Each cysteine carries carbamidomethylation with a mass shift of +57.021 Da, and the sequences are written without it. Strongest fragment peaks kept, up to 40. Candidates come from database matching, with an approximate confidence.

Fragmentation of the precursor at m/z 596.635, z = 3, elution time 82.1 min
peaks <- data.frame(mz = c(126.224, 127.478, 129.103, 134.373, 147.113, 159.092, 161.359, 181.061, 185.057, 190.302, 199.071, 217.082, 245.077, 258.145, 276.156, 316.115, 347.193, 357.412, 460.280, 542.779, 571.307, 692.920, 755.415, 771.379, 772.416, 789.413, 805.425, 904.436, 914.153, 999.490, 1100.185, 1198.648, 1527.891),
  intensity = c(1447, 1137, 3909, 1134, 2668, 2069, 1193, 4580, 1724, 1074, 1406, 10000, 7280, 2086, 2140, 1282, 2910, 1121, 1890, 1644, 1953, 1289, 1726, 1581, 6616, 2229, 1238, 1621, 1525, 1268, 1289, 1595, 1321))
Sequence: DEALRWLDNNTLAEK
Posterior probability: 99%
Also possible: n/a
Modifications: none
Calculated mass: 1786.8850 Da
Explained intensity: 64%
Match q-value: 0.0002
Residues the ladder does not order: D1-E2, L4-W6, N9-T11
Annotated peaks: y1 (147.113), y2 (276.156), y3 (347.193), y4 (460.280), y7 (789.413), y8 (904.436), y13(2+) (772.416), b2 (245.077), b3 (316.115), b6 (771.379), b8 (999.490), y1-H2O (129.103), y2-H2O (258.145), a2 (217.082), imm. W (159.092)

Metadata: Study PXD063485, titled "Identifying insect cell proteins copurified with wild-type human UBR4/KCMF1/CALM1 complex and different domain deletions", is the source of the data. This one is from Trichoplusia ni. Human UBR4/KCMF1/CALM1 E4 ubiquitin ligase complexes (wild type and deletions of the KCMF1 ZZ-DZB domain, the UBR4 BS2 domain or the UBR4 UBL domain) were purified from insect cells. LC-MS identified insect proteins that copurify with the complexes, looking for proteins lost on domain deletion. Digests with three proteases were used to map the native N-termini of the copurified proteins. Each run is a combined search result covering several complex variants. Sample details: strain: High Five cells; material: purified recombinant human UBR4/KCMF1/CALM1 complex with copurified insect proteins; extract: HisTrap affinity and size-exclusion purification. Digested with Asp-N. Measured on Orbitrap Exploris 480 (HCD).